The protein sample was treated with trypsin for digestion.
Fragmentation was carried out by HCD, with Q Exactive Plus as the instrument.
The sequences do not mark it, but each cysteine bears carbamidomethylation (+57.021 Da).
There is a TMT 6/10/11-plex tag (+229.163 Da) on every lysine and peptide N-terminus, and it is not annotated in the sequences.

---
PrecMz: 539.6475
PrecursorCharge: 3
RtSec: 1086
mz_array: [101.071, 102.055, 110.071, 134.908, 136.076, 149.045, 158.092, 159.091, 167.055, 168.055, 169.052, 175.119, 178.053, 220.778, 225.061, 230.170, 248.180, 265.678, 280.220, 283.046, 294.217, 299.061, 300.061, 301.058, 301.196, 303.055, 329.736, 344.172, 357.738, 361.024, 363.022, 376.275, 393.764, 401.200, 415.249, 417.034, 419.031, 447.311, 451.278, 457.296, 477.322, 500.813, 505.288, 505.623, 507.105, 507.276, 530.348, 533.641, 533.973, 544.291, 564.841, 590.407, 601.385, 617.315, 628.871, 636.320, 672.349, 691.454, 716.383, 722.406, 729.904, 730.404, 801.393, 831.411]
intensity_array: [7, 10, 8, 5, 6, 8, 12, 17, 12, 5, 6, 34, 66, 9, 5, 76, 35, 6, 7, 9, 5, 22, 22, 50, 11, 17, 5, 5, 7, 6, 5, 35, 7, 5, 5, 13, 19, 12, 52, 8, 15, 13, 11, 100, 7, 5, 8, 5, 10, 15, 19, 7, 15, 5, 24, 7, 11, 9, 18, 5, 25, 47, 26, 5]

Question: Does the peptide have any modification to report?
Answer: None.

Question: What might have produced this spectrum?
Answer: KAQDVQQWR, 99%

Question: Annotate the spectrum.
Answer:
- 230.170: cleaved tag
- 451.278: b4²⁺
- 175.119: y1
- 628.871: b7²⁺
- 564.841: b6²⁺
- 716.383: y5
- 159.091: immonium W
- 500.813: b5²⁺
- 158.092: y1-NH3
- 533.973: precursor-NH3³⁺
- 393.764: b3²⁺
- 101.071: immonium Q
- 344.172: y2-NH3
- 831.411: y6
- 533.641: precursor-H2O³⁺
- 617.315: y4
- 294.217: b1²⁺
- 329.736: b2²⁺

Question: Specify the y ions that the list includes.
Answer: y1, y4, y5 and y6.